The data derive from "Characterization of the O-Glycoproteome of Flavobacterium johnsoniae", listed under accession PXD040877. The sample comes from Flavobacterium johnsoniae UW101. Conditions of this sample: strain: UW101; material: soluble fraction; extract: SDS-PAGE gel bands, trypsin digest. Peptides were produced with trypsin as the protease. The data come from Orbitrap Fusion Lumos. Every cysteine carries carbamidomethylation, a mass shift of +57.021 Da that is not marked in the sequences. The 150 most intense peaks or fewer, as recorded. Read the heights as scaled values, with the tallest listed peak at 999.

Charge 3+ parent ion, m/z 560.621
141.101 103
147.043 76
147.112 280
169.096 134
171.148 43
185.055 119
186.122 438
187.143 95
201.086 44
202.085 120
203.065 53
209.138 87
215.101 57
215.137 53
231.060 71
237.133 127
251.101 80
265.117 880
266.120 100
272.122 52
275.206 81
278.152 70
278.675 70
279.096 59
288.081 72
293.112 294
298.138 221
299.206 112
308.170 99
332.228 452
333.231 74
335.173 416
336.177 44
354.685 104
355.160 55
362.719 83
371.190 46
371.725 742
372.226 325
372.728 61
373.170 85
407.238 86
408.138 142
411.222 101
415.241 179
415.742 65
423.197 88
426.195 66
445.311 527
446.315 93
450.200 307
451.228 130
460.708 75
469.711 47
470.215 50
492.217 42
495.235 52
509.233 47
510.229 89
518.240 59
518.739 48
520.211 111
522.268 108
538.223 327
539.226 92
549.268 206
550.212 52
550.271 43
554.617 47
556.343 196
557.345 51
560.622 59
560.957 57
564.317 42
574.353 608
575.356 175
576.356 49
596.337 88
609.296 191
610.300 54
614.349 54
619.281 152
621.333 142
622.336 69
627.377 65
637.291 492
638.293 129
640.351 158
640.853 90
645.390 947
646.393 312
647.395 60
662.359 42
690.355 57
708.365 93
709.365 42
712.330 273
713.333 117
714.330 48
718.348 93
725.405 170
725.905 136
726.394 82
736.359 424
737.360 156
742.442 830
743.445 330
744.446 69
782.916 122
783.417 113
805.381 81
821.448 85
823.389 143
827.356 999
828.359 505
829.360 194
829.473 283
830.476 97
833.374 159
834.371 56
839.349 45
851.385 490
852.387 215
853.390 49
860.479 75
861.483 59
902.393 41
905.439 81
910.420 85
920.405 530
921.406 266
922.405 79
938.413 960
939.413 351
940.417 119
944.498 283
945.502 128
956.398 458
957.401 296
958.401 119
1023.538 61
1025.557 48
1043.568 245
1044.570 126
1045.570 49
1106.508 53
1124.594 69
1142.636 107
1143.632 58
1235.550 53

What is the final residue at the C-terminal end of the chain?
Lysine, symbol K.

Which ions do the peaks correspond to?
y1 147.11
y2 275.21
y3 332.23
y4 445.31
y5 574.35
y6 645.39
y7 742.44
y7^2 371.73
y8 829.47
y8^2 415.24
y9 944.50
y10 1043.57
y11 1142.64
y12^2 640.35
y14^2 725.41
y15^2 782.92
b2 231.06
b3 288.08
b5 538.22
b6 637.29
b7 736.36
b8 851.39
b8^2 426.20
b9 938.41
b9^2 469.71
b10^2 518.24
b11 1106.51
b12 1235.55
y5-18 556.34
y5-18^2 278.68
y6-18 627.38
y7-18^2 362.72
y10-18 1025.56
b5-18 520.21
b6-18 619.28
b7-18 718.35
b8-18 833.37
b9-18 920.41
b9-18^2 460.71
b10-18^2 509.23
a2 203.07
a5 510.23
a6 609.30
a7 708.37
a8 823.39
a9 910.42
prec-18^3 554.62
prec^3 560.62
int PA-28 141.10
int PA 169.10
int GK 186.12
int AE 201.09
int HV-28 209.14
int VD 215.10
int HV 237.13
int PAE 298.14
int IGK 299.21
int GIH 308.17
int AEIG 371.19
int GIHV 407.24
int PAEI 411.22
int N(deam)GIH 423.20
int HVVD 451.23
int PAEIGK 596.34
y3 isotope 333.23
y7^2 isotope 372.23
y7^2 2nd isotope 372.73
y8^2 isotope 415.74
y4 isotope 446.32
b9^2 isotope 470.22
b10^2 isotope 518.74
b5 isotope 539.23
y5-18 isotope 557.35
prec^3 isotope 560.96
y5 isotope 575.36
y5 2nd isotope 576.36
a6 isotope 610.30
b6 isotope 638.29
y12^2 isotope 640.85
y6 isotope 646.39
y6 2nd isotope 647.40
a7 isotope 709.37
y14^2 isotope 725.91
b7 isotope 737.36
y7 isotope 743.45
y7 2nd isotope 744.45
y15^2 isotope 783.42
y8 isotope 830.48
b8-18 isotope 834.37
b8 isotope 852.39
b8 2nd isotope 853.39
b9-18 isotope 921.41
b9-18 2nd isotope 922.41
b9 isotope 939.41
b9 2nd isotope 940.42
y9 isotope 945.50
y10 isotope 1044.57
y10 2nd isotope 1045.57
y11 isotope 1143.63

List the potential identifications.
DN(deam)GIHVVDSPAEIGKK (confidence 0.99)

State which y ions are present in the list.
y1, y2, y3, y4, y5, y6, y7, y8, y9, y10, y11, y12, y14 and y15.

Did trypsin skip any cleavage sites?
The count is 1, after K15.